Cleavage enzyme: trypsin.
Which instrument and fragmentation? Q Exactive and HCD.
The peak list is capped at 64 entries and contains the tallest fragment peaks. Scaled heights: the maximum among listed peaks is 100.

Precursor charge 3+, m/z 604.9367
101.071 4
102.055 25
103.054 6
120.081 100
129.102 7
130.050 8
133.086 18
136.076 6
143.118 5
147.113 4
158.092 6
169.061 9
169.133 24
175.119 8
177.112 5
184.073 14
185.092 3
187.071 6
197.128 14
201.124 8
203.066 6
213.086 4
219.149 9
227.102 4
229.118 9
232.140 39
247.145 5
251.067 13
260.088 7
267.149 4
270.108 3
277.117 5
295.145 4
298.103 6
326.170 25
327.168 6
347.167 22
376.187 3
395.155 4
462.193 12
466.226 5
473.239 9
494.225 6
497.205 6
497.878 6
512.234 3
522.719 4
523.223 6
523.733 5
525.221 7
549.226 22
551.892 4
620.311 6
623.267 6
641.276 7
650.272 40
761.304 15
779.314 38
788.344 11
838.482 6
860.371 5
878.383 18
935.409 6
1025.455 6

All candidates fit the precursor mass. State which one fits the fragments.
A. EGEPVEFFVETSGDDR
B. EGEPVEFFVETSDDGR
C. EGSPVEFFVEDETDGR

B
Looking at matched b and y ions, we get 12 for A, 14 for B and 4 for C.

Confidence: 99%
Interpreted peaks: 175.119 -> y_1, 232.140 -> y_2, 347.167 -> y_3, 462.193 -> y_4, 549.226 -> y_5, 650.272 -> y_6, 779.314 -> y_7, 878.383 -> y_8, 1025.455 -> y_9, 187.071 -> b_2, 512.234 -> b_5, 641.276 -> b_6, 788.344 -> b_7, 935.409 -> b_8, 158.092 -> y_1-NH3, 761.304 -> y_7-H2O, 860.371 -> y_8-H2O, 169.061 -> b_2-H2O, 298.103 -> b_3-H2O, 395.155 -> b_4-H2O, 494.225 -> b_5-H2O, 623.267 -> b_6-H2O, 102.055 -> a_1, 169.133 -> internal-PV-CO, 197.128 -> internal-PV, 201.124 -> internal-VE-CO, 203.066 -> internal-SD, 219.149 -> internal-FV-CO, 227.102 -> internal-EP, 229.118 -> internal-VE, 247.145 -> internal-FV, 267.149 -> internal-FF-CO, 277.117 -> internal-EF, 295.145 -> internal-FF, 326.170 -> internal-EPV, 376.187 -> internal-VEF, 473.239 -> internal-PVEF, 620.311 -> internal-PVEFF, 120.081 -> F immonium